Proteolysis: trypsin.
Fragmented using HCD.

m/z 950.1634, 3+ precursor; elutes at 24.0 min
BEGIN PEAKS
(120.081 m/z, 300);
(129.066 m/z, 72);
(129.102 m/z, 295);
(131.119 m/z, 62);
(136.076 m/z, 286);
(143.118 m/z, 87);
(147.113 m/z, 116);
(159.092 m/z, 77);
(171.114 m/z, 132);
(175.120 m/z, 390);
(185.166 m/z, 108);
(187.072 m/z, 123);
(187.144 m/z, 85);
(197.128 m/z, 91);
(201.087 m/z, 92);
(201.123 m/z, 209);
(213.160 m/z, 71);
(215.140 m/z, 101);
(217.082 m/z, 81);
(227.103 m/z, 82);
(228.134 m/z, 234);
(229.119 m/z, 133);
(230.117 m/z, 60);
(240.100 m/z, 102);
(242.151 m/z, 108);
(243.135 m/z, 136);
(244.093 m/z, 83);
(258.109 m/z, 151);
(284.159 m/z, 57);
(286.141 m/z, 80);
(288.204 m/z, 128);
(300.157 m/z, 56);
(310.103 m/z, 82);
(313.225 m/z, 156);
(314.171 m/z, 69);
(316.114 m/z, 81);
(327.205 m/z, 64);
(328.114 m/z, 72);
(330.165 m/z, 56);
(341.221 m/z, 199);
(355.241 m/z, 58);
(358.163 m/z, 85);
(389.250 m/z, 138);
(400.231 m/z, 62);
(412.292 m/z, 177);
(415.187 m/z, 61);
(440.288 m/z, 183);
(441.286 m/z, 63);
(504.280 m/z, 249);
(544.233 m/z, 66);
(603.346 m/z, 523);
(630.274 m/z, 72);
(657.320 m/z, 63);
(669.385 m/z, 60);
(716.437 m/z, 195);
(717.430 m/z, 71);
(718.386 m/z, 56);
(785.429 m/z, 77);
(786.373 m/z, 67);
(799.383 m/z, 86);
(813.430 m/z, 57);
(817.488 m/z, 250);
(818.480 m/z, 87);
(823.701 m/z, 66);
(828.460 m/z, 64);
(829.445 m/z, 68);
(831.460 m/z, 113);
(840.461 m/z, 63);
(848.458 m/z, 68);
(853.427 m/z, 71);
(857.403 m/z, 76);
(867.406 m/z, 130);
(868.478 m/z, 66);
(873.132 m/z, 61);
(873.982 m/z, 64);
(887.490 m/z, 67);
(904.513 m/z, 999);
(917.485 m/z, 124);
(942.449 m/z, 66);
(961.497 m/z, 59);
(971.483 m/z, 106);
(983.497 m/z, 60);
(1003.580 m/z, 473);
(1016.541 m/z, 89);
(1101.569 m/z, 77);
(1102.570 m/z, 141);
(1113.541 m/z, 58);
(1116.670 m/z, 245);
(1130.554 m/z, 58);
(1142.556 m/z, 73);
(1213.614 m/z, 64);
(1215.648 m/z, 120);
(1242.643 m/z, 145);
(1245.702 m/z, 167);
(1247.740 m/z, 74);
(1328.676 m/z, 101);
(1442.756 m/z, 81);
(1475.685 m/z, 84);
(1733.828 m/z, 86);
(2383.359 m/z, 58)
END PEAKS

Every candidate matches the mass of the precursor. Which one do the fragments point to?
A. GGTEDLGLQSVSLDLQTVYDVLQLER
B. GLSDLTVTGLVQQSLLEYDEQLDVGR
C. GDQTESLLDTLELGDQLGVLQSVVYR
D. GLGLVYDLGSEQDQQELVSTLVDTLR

It's D: GLGLVYDLGSEQDQQELVSTLVDTLR.

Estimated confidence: 99%
Peak annotations: 904.513 -> y8 | 603.346 -> b6 | 1003.580 -> y9 | 175.120 -> y1 | 136.076 -> Y immonium | 817.488 -> y7 | 504.280 -> y4 | 1116.670 -> y10 | 228.134 -> b3 | 201.123 -> internal DL-CO | 341.221 -> b4 | 716.437 -> y6 | 440.288 -> b5 | 412.292 -> a5 | 1245.702 -> y11 | 313.225 -> a4 | 258.109 -> internal EQ | 389.250 -> y3 | 243.135 -> internal EL | 229.119 -> internal DL | 171.114 -> b2 | 288.204 -> y2 | 831.460 -> b8 | 185.166 -> internal LV-CO | 240.100 -> internal EQ-H2O | 215.140 -> internal TL | 197.128 -> internal TL-H2O | 143.118 -> a2 | 187.144 -> internal TL-CO | 1475.685 -> b14 | 244.093 -> internal QD | 217.082 -> internal SE | 286.141 -> internal DLG | 213.160 -> internal LV | 887.490 -> y8-NH3 | 400.231 -> y7-H2O++ | 718.386 -> b7 | 330.165 -> internal DTL